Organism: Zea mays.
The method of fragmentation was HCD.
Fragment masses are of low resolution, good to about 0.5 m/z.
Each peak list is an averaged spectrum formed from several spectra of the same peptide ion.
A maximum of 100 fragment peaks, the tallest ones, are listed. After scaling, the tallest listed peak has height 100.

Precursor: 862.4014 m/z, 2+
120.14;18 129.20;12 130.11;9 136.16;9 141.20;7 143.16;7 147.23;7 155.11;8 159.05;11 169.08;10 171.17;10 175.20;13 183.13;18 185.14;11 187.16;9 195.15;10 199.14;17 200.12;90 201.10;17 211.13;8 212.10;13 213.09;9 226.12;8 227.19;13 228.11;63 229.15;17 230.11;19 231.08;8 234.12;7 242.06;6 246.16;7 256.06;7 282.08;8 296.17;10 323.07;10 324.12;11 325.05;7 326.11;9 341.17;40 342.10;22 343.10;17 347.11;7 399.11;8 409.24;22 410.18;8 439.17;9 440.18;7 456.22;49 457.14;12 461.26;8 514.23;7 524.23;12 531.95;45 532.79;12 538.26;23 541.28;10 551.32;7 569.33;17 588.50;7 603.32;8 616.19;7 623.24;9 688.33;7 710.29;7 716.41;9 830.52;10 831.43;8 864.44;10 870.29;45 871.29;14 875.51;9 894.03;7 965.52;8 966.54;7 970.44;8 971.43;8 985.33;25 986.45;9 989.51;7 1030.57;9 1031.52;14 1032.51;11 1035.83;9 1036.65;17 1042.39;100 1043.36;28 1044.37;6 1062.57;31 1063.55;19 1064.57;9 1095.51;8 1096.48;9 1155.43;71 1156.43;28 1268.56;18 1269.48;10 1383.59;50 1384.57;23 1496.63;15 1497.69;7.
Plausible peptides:
1. NLIDIIGDC(+57.02)GDEYRA [near certain]
Mods: carbamidomethylation on C9
Chemical formula: C72H114N20O27S
Calculated monoisotopic mass: 1722.7883 Da
Share of listed intensity explained: 52%
Order not shown by the fragments: N1-L2, G10-D11, R14-A15
Fragment annotation: 246.16 [y2] | 409.24 [y3] | 538.26 [y4] | 710.29 [y6] | 870.29 [y7] | 985.33 [y8] | 1042.39 [y9] | 1155.43 [y10] | 1268.56 [y11] | 1383.59 [y12] | 1496.63 [y13] | 228.11 [b2] | 341.17 [b3] | 456.22 [b4] | 569.33 [b5] | 211.13 [b2-NH3] | 324.12 [b3-NH3] | 439.17 [b4-NH3] | 551.32 [b5-H2O] | 200.12 [a2] | 541.28 [a5] | 136.16 [immonium Y] | 410.18 [y3 iso1] | 457.14 [b4 iso1] | 871.29 [y7 iso1] | 986.45 [y8 iso1] | 1043.36 [y9 iso1] | 1156.43 [y10 iso1] | 1269.48 [y11 iso1] | 1384.57 [y12 iso1] | 1497.69 [y13 iso1]